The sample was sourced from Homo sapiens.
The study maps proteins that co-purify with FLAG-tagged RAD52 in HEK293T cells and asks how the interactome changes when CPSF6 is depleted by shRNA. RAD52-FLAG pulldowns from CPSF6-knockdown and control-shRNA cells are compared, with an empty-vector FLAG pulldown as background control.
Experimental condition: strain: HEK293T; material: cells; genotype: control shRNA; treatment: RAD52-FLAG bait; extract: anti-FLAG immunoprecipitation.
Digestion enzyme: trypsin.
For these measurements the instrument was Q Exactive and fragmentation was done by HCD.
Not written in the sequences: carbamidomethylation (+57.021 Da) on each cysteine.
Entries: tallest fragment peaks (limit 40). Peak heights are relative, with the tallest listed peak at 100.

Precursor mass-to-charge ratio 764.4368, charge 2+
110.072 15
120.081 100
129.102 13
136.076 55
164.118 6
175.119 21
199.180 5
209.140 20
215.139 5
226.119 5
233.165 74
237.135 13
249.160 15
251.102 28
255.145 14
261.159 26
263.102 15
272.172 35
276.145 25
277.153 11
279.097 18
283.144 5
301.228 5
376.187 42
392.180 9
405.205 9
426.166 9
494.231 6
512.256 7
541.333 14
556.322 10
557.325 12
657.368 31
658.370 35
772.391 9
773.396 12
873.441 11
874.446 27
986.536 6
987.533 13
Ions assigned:
* 541.333 = y5+
* 237.135 = b2+
* 874.446 = b8+
* 987.533 = b9+
* 129.102 = y1-H2O+
* 405.205 = b3-H2O+
* 209.140 = a2+
* 110.072 = immonium H
Peptide: HVWPPLSGLPPLSK - low, 60%
Neutral mass: 1526.859 Da